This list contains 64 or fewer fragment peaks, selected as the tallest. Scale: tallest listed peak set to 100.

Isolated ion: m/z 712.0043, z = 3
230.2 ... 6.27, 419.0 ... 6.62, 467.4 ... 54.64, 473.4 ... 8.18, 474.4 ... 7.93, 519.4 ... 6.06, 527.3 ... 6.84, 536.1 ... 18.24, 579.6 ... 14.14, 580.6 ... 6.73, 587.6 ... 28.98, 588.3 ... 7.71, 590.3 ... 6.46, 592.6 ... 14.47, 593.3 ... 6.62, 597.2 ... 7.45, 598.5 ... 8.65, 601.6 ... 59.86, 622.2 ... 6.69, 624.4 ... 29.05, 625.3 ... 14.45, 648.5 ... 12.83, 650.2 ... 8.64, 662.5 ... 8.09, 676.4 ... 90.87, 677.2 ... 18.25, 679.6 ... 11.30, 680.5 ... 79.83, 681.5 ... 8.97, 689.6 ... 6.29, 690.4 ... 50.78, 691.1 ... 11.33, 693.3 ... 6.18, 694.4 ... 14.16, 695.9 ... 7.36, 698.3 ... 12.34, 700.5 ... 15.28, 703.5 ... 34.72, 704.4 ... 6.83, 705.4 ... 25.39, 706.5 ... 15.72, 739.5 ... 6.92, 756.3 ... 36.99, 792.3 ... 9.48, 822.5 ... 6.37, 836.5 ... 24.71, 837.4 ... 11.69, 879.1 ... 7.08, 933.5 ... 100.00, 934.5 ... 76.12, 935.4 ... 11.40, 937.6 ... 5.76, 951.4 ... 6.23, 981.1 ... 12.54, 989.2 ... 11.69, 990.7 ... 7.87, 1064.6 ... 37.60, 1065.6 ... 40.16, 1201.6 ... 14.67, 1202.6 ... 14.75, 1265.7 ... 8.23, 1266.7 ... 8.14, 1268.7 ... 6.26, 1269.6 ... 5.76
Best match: [TMT6plex]-AAFADSSGQHPPDAC[Carbamidomethyl]AFR (almost certain, 99%)
PTMs: a TMT 6/10/11-plex tag on the N-terminus and carbamidomethylation on C15
Molecular formula: C89[13C]4H137N26[15N]O29S
Monoisotopic mass: 2132.9901 Da
Mass error: +0.5 ppm
Intensity explained: 44%
Taxon: Homo sapiens
Neutral mass: 2132.991 Da
Residues whose order the peaks leave open: A1-A2, S6-Q9, A14-R18
Peaks accounted for:
y5: 624.4
y6: 739.5
y7: 836.5
y8: 933.5
y8++: 467.4
y9++: 536.1
y16+++: 588.3
b3: 519.4
b4: 590.3
b5: 705.4
b9: 1064.6
b10: 1201.6
b10++: 601.6
b11++: 650.2
b12++: 698.3
b13++: 756.3
y5 isotope: 625.3
y7 isotope: 837.4
y8 isotope: 934.5

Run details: Sample organism: Homo sapiens. Sample conditions: run type: fraction series; strain: Jurkat; material: cells; health: T-cell acute lymphoblastic leukemia cell line; time: 4 hours; tmt channels: vehicle (DMSO) x3, ALV1 1 µM, ALV2 1 µM; fraction: 11. The protease used was trypsin. Fragmentation by CID; spectra measured on Orbitrap Fusion Lumos. MS2 resolution: low (0.5 m/z tolerance).